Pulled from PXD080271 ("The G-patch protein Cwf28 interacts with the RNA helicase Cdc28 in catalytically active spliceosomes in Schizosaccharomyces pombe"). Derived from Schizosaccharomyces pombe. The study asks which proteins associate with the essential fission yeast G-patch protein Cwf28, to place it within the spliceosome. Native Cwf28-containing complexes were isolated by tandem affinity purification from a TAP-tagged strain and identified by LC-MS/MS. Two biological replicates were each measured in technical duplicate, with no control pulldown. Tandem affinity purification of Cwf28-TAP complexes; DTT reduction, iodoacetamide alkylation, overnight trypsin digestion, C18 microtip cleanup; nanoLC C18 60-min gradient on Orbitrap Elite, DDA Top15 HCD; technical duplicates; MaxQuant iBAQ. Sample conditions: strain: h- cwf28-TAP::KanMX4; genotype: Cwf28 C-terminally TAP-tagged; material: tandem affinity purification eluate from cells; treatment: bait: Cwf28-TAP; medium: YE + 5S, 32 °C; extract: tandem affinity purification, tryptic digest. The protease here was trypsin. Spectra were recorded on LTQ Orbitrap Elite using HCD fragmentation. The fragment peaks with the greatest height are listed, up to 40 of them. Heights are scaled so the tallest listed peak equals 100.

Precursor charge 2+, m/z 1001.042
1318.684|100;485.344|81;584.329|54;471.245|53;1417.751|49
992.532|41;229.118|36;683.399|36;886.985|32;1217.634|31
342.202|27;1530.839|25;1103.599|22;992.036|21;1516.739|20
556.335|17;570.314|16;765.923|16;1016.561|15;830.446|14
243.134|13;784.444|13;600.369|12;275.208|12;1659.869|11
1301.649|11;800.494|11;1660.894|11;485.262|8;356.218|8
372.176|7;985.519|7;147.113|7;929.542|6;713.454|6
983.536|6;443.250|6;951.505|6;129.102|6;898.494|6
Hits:
- VEIELVTNSSESLDPIKK (confidence 0.99)
Molecular formula: C87H149N21O32
Monoisotopic mass: 2000.0678 Da
Share of listed intensity explained: 96%
Bonds covered: 15 of 17
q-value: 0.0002
Protein: Pre-mRNA-splicing factor ATP-dependent RNA helicase-like protein cdc28 (cdc28, Q10752)
Organism: Schizosaccharomyces pombe
Neutral mass: 2000.069 Da
Stretches of unproven order: S10-E11, P15-I16
Annotated peaks: 129.102 y1-H2O; 147.113 y1; 229.118 b2; 243.134 EI internal; 275.208 y2; 342.202 b3; 356.218 IEL internal; 372.176 EIE internal; 443.250 a4; 471.245 b4; 485.262 EIEL internal; 485.344 y4; 556.335 a5; 584.329 b5; 600.369 y5; 683.399 b6; 713.454 y6; 765.923 y14++; 784.444 b7; 800.494 y7; 830.446 y15++; 886.985 y16++; 898.494 b8; 951.505 y17++; 985.519 b9; 992.036 parent-H2O++; 992.532 parent-NH3++; 1016.561 y9; 1103.599 y10; 1217.634 y11; 1301.649 y12-NH3; 1318.684 y12; 1417.751 y13; 1516.739 b14; 1530.839 y14; 1659.869 y15